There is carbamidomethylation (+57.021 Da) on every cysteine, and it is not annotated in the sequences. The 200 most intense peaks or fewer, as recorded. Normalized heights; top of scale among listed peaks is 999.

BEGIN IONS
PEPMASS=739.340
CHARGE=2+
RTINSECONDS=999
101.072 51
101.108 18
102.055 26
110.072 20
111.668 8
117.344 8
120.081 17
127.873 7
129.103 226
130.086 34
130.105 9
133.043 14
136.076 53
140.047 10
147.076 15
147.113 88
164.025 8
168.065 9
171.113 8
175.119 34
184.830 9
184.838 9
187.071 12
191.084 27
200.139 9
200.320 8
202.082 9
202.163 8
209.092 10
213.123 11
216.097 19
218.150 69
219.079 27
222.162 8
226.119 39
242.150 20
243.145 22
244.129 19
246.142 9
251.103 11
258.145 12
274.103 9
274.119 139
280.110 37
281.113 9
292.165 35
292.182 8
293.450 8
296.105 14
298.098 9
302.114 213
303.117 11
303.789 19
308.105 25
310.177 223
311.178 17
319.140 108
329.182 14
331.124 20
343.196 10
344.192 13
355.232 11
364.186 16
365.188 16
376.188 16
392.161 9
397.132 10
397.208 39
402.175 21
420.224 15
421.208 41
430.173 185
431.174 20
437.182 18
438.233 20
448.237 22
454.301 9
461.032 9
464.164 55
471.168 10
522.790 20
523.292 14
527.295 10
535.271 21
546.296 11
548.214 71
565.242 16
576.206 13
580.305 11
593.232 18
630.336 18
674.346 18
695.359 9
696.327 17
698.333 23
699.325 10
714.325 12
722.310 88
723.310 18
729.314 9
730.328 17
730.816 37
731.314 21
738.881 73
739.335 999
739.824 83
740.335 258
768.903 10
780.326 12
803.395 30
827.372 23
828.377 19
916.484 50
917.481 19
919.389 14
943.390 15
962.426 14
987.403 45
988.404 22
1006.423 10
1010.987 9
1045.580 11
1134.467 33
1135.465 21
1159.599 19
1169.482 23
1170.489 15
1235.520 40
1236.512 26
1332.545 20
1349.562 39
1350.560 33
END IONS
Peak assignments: y1 +K = 147.113 | y2 +A = 218.150 | y4 +TE = 448.237 | y5 +S = 535.271 | y6 +Y = 698.333 | y7 +E = 827.372 | y8 +C = 987.403 | y9 +F = 1134.467 | y10 +T = 1235.520 | y11 +N = 1349.562 | b2 +KN = 243.145 | b3 +T = 344.192 | b6 +FCE = 780.326 | b7 +Y = 943.390 | y1-H2O = 129.103 | y1-NH3 = 130.086 | y2-H2O = 200.139 | y3-H2O = 329.182 | y11-NH3 = 1332.545 | b2-NH3 = 226.119 | a1 = 101.108 | precursor-H2O++ = 730.328 | precursor-NH3++ = 730.816 | precursor++ = 739.335 | E immonium = 102.055 | F immonium = 120.081 | C(cam) immonium = 133.043 | Y immonium = 136.076 | y1-H2O 13C = 130.105 | precursor-NH3++ 13C = 731.314 | y7 13C = 828.377 | y8 13C = 988.404 | y9 13C = 1135.465 | y11 13C = 1350.560
Assignment: KNTFCEYSTEAK
Match probability: 99%
Formula: C63H96N16O23S
Calculated mass: 1476.6555 Da
Cleavages seen: 10 of 11
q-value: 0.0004
Source protein: Uncharacterized protein LOC116296574 isoform X2 (LOC116296574, A0A6P8I647)

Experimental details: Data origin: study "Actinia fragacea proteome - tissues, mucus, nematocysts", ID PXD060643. Derived from Actinia fragacea. The sample: extract: SDT buffer protein extract, trypsin digest. Digest: trypsin. Spectra from Q Exactive HF, fragmentation method HCD.